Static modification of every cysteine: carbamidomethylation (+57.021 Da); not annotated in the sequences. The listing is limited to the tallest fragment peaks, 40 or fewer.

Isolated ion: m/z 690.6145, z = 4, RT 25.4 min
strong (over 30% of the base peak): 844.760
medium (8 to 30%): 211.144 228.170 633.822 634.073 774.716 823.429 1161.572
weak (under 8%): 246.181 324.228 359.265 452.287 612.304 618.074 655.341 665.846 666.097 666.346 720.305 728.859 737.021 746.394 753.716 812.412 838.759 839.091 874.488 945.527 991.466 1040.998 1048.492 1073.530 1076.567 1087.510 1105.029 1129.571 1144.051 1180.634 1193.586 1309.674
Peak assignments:
246.181  y2+ +VK
359.265  y3+ +L
746.394  y6+ +EEE
874.488  y7+ +K
945.527  y8+ +A
1076.567  y9+ +M
612.304  y10++ +M(+15.99)
991.466  y16++
1040.998  y17++ +V
1105.029  y18++ +Q
737.021  y18+++
1161.572  y19++ +L
774.716  y19+++
812.412  y20+++ +L
844.760  y21+++ +P
633.822  y21++++
665.846  y22++++ +K
228.170  b2+ +VK
838.759  b21+++
1129.571  y19-CH4SO++
211.144  b2-NH3+
324.228  internal-PLL
452.287  internal-PLLQ
634.073  y21++++ 13C
666.097  y22++++ 13C
666.346  y22++++ 13C2
839.091  b21+++ 13C
Candidate peptides: {"VKPLLQVSRQEEEM(+15.99)MAKEEELVK": "strong", "VKPLLQVSRQEEEMM(+15.99)AKEEELVK": "very weak"}
Molecular formula: C118H203N31O40S2
Matched intensity: 80%
Bond coverage: 14 of 22
Protein's organism: Homo sapiens
Neutral mass: 2758.429 Da
Stretches of unproven order: S8-E13, V22-K23

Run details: Sample source (organism): Homo sapiens. Conditions of this sample: strain: HEK293T; material: cells; treatment: control immunoprecipitation. The digest was prepared with trypsin. Fragmentation was carried out by HCD.